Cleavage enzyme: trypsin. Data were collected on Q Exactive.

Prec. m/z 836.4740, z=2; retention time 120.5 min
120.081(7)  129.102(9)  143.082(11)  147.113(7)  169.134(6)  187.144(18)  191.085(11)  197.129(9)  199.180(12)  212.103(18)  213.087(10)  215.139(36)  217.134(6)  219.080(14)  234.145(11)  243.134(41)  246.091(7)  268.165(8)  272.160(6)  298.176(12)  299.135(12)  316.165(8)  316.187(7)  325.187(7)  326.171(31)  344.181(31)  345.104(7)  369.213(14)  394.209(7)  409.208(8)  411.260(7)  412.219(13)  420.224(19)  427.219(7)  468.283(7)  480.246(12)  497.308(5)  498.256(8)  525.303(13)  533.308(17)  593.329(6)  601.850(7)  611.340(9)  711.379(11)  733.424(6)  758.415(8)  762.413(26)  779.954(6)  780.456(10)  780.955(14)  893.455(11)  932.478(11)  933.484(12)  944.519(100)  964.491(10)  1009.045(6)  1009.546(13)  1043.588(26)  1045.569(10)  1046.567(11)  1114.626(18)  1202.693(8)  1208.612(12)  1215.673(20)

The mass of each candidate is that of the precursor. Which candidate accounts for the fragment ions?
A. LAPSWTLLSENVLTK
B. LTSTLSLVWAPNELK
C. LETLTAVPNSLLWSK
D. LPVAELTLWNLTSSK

LETLTAVPNSLLWSK, labeled C.

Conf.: strong, 90%
Ion assignments: y_1 (147.11); y_2 (234.15); y_3 (420.22); y_4 (533.31); y_6 (733.42); y_8 (944.52); y_9 (1043.59); y_10 (1114.63); y_11 (1215.67); b_2 (243.13); b_3 (344.18); y_1-H2O (129.10); b_3-H2O (326.17); b_6-H2O (611.34); a_2 (215.14); a_3 (316.19); VP-CO internal (169.13); VP internal (197.13); PN internal (212.10); AVP internal (268.17); TAV internal (272.16); PNS internal (299.14); TAVP internal (369.21); PNSL internal (412.22); PNSLL internal (525.30); PNSLLW internal (711.38)